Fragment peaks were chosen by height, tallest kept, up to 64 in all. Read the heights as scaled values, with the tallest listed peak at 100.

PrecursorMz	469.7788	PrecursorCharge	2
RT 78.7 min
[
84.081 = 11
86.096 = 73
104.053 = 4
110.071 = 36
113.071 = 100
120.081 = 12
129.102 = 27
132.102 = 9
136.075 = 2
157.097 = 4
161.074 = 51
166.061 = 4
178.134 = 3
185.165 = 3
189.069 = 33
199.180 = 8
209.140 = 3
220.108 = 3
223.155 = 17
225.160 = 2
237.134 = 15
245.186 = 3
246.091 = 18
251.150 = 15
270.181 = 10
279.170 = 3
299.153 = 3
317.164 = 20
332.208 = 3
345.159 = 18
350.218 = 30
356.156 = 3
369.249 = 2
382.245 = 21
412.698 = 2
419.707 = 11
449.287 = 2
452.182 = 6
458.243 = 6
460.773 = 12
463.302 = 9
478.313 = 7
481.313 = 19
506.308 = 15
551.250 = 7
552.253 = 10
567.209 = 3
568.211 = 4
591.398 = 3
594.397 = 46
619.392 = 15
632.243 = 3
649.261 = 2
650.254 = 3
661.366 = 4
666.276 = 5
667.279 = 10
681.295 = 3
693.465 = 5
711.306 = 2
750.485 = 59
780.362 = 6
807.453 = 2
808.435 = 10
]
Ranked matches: {"GMGVIVHII": "99%"}
PTMs: none
Formula: C43H75N11O10S
Theoretical neutral mass: 937.5419 Da
Share of listed intensity explained: 66%
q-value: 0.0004
Protein match: Proteasome subunit beta type-3 (PSMB3, P49720)
Measured neutral mass: 937.543 Da
Interpreted peaks: imm L/I = 86.10, y7 = 750.49, a2 = 161.07, y5 = 594.40, imm H = 110.07, b2 = 189.07, internal IVH = 350.22, internal GV-CO = 129.10, y3 = 382.25, a4 = 317.16, y4 = 481.31, b3 = 246.09, b4 = 345.16, internal HI-CO = 223.16, internal HI = 251.15, internal VH = 237.13, precursor-H2O²⁺ = 460.77, internal GVI = 270.18, y4-H2O = 463.30, y1 = 132.10, b5 = 458.24, y6 = 693.47, imm M = 104.05, internal GV = 157.10, internal VH-CO = 209.14, y2 = 245.19, b8 = 807.45, internal GVIV = 369.25, internal VIVH = 449.29

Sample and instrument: Sample species: Homo sapiens. Conditions of this sample: run type: fraction series; strain: SK-N-MC expressing HLA-A*02:01; material: cells; health: Ewing sarcoma; treatment: interferon gamma; dose: 100 IU/mL; time: 24 h; extract: HLA class I peptides (bb7.2 immunoprecipitation); fraction: 10. Was there a digestion step? No, the peptides were measured without protease treatment. The spectra come from Orbitrap Fusion, and fragmentation was by HCD.